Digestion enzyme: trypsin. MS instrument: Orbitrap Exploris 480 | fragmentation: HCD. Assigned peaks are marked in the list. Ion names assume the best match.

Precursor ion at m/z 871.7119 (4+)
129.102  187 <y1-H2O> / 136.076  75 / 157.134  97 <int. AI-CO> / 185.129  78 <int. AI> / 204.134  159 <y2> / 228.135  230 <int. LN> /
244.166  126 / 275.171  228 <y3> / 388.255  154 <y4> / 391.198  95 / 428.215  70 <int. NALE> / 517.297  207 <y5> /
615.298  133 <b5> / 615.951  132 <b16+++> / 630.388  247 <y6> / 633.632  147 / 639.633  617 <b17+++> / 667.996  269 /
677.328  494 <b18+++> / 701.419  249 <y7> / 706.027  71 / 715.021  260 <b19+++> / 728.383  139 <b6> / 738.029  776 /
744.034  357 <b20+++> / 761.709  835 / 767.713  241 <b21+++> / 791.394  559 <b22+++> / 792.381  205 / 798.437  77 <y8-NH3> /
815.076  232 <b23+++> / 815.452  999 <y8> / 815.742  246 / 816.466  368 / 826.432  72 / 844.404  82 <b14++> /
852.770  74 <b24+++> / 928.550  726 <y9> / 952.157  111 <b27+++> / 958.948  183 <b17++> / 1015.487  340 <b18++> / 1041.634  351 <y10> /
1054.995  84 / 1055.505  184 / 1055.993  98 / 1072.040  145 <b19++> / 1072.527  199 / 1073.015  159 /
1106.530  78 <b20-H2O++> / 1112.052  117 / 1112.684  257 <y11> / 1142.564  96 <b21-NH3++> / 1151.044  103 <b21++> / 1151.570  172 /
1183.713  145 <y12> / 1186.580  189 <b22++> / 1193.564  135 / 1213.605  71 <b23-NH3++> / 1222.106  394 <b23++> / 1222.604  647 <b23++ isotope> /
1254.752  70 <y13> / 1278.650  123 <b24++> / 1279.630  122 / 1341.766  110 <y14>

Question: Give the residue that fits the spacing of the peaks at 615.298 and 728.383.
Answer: The difference is 113.085, which corresponds to leucine or isoleucine (L/I), residue mass 113.084.

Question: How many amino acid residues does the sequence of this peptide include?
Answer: Residues: 33.

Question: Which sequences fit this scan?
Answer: KEELDIPVMHDDQHGTAIISAAALLNALEIAGK (firm)

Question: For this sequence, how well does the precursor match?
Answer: By calculation the m/z is 871.7093, which means an error of +3.0 ppm.

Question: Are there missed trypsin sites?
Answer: 1 (after K1).

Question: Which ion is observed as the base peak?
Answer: The ion observed at m/z 815.452 is y8. It represents the last 8 residues (NALEIAGK), charge 1+.